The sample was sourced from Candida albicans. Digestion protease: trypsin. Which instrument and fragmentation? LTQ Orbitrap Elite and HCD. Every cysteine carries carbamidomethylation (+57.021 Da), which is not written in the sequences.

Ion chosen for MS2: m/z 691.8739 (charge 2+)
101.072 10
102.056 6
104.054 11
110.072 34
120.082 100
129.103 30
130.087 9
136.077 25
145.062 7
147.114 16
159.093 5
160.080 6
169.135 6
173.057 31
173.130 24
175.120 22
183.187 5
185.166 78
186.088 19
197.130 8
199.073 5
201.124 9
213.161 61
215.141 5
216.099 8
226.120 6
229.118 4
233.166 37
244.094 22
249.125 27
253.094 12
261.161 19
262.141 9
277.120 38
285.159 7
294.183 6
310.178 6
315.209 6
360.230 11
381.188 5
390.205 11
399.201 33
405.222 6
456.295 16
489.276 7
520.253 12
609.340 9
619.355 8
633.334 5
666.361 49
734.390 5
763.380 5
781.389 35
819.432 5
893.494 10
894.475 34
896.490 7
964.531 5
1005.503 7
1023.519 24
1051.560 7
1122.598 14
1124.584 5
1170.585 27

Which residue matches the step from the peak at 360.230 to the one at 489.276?
Spacing 129.046 -> glutamate (E), residue mass 129.043.

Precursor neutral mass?
1381.733 Da, i.e. (m/z − 1.00728) × 2.

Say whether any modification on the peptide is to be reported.
None.

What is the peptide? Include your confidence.
  VLFEIDGPIHDK, very strong

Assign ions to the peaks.
102.06 imm(E), 110.07 imm(H), 120.08 imm(F), 129.10 y1-H2O, 130.09 y1-NH3, 145.06 int. DG-CO, 147.11 y1, 173.06 int. DG, 185.17 a2, 201.12 int. ID-CO, 213.16 b2, 229.12 int. ID, 233.17 int. LF-CO, 249.13 int. FE-CO, 253.09 int. HD, 261.16 int. LF, 262.14 y2, 277.12 int. FE, 360.23 b3, 381.19 y3-H2O, 390.21 int. LFE, 399.20 y3, 489.28 b4, 609.34 y5, 633.33 y11-H2O^2, 666.36 y6, 763.38 y7-H2O, 781.39 y7, 894.48 y8, 1005.50 y9-H2O, 1023.52 y9, 1170.59 y10

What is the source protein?
Mitochondrial 54S ribosomal protein YmL47 (CAALFM_C201030WA, A0A1D8PG94), residues 130 to 141.